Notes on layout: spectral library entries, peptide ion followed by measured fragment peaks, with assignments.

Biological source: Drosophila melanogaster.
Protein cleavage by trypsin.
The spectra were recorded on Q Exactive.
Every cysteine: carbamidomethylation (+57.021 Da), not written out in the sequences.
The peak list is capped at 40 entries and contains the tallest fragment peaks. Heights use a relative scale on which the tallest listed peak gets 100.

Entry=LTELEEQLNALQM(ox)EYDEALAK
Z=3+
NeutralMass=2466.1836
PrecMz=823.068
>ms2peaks
ion at 101.070, 17 Q immonium
ion at 102.056, 12 E immonium
ion at 110.071, 9
ion at 120.081, 20
ion at 129.102, 26 y1-H2O
ion at 136.075, 10 Y immonium
ion at 147.113, 32 y1
ion at 147.931, 8
ion at 187.144, 29 a2
ion at 197.128, 29 b2-H2O
ion at 215.140, 23 b2
ion at 218.150, 48 y2
ion at 228.134, 10 internal LN
ion at 242.150, 28 internal QL
ion at 326.170, 53 b3-H2O
ion at 344.181, 36 b3
ion at 402.267, 16 y4
ion at 473.222, 10 internal TELE
ion at 500.231, 11 internal LEEQ
ion at 531.308, 19 y5
ion at 629.891, 12
ion at 646.342, 22 y6
ion at 716.347, 12
ion at 809.397, 37 y7
ion at 843.401, 53 b7
ion at 938.445, 80 y8
ion at 957.510, 13
ion at 990.483, 18
ion at 1016.569, 15
ion at 1022.497, 18
ion at 1070.496, 23
ion at 1085.472, 100 y9
ion at 1141.564, 42 b10
ion at 1142.584, 15
ion at 1149.528, 20 y10-CH4SO
ion at 1196.481, 19 y10-NH3
ion at 1197.520, 19
ion at 1213.531, 42 y10
ion at 1619.674, 16
ion at 1818.991, 16
Estimated probability: 99%